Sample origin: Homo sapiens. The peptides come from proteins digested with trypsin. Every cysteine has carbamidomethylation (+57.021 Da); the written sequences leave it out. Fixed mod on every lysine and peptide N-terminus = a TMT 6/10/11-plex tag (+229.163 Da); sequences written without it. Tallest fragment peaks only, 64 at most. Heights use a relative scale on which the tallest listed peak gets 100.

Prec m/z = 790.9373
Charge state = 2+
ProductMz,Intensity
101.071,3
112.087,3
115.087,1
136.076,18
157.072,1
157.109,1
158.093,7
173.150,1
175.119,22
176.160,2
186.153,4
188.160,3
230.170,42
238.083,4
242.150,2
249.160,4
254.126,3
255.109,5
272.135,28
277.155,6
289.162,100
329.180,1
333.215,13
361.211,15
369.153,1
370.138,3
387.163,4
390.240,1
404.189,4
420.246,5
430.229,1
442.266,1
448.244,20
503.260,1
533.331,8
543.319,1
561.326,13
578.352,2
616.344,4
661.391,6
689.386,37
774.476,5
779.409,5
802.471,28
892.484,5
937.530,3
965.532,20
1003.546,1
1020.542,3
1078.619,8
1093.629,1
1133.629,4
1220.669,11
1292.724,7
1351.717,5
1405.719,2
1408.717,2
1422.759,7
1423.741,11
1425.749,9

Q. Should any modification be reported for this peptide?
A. No, none to report.

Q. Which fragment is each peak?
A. 175.119 [y1 +R], 289.162 [y2 +N], 404.189 [y3 +D], 503.260 [y4 +V], 616.344 [y5 +L], 779.409 [y6 +Y], 892.484 [y7 +L], 1020.542 [y8 +Q], 1133.629 [y9 +L], 1220.669 [y10 +S], 361.211 [b1 +M], 448.244 [b2 +S], 561.326 [b3 +L], 689.386 [b4 +Q], 802.471 [b5 +L], 965.532 [b6 +Y], 1078.619 [b7 +L], 1292.724 [b9 +VD], 157.109 [y1-H2O], 158.093 [y1-NH3], 272.135 [y2-NH3], 387.163 [y3-NH3], 430.229 [b2-H2O], 543.319 [b3-H2O], 333.215 [a1], 420.246 [a2], 533.331 [a3], 661.391 [a4], 774.476 [a5], 242.150 [internal LQ], 249.160 [internal LY-CO], 277.155 [internal LY], 329.180 [internal SLQ], 390.240 [internal LYL], 442.266 [internal SLQL], 101.071 [imm Q], 112.087 [imm R-NH3], 136.076 [imm Y], 230.170 [whole tag]

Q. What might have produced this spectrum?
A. MSLQLYLVDNR
Confidence: confident

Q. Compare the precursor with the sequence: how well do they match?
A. The computed m/z is 790.9370; the error is therefore +0.3 ppm.

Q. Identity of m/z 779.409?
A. At m/z 779.409: y6, corresponding to the last 6 residues (YLVDNR), charge 1+.

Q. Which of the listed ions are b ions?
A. b1, b2, b3, b4, b5, b6, b7 and b9.

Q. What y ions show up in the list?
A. y1, y2, y3, y4, y5, y6, y7, y8, y9 and y10.